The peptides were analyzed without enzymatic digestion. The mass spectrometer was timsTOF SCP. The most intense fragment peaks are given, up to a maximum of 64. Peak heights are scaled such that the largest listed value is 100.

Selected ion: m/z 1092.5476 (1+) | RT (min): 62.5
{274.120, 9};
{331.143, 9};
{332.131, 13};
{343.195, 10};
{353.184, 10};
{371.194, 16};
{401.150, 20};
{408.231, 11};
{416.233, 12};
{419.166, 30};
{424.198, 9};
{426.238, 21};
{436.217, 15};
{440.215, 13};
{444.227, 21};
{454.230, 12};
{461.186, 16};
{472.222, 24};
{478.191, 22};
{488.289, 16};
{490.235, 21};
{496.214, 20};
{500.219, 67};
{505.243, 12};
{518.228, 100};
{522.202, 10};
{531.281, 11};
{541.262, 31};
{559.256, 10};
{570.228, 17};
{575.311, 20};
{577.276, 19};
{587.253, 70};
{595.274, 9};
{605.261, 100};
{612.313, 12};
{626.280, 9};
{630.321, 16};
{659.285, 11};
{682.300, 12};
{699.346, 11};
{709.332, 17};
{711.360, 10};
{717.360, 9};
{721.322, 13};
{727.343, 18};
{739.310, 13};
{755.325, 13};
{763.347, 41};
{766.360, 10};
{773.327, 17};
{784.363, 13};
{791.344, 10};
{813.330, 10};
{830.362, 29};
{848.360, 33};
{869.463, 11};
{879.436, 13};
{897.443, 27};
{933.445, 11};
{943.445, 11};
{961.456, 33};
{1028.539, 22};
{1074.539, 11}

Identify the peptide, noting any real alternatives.
M(ox)PSSVSWGIL - very strong, 99%

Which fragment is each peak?
b5: 518.228
b6: 605.261
b6-18: 587.253
b5-18: 500.219
a7: 763.347
b9: 961.456
b8: 848.360
b6-64: 541.262
b4: 419.166
b8-18: 830.362
b9-64: 897.443
p-64: 1028.539
internal-SWGI: 444.227
a5: 490.235
y5: 575.311
a6: 577.276
b7-64: 727.343
b7-18: 773.327
internal-PSSV: 371.194
y4: 488.289
b3: 332.131
b8-64: 784.363
b5-64: 454.230
b9-18: 943.445
p-18: 1074.539
a9: 933.445
b7: 791.344
internal-SW: 274.120
internal-SWG: 331.143

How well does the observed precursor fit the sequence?
The calculated m/z comes out at 1092.5394, for an error of +7.5 ppm.

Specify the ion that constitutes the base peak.
m/z 518.228, ion b5, the first 5 residues (MPSSV), charge 1+.

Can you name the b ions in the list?
b3, b4, b5, b6, b7, b8 and b9.